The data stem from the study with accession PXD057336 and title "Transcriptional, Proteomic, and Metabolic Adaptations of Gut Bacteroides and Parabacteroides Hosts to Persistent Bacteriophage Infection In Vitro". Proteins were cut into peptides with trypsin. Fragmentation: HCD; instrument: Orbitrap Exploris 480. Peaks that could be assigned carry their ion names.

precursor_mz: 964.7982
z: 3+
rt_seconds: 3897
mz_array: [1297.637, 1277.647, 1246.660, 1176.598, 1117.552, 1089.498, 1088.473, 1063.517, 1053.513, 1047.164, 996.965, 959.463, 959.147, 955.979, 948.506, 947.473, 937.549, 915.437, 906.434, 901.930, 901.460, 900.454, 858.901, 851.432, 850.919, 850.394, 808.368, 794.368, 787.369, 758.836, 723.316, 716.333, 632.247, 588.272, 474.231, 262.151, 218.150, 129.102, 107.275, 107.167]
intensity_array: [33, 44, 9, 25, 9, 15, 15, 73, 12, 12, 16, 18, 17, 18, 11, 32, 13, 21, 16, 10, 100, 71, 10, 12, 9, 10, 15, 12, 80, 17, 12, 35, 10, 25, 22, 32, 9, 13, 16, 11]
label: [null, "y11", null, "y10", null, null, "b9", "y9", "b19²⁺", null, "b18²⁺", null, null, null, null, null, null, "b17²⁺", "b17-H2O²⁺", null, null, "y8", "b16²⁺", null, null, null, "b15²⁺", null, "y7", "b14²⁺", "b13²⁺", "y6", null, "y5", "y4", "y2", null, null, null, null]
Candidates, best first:
- ESLNDTHYQGGKDAVTLYLAQNPDSR	good, 90%
Mods: none | Molecular formula: C123H190N36O45 | Monoisotopic mass: 2891.3686 Da | Error: +1.4 ppm | Bonds covered: 12 of 25 | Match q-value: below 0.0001 | Neutral mass: 2891.373 Da | Order not fixed by the main ion series: E1-Q9, G10-D13, P23-D24, S25-R26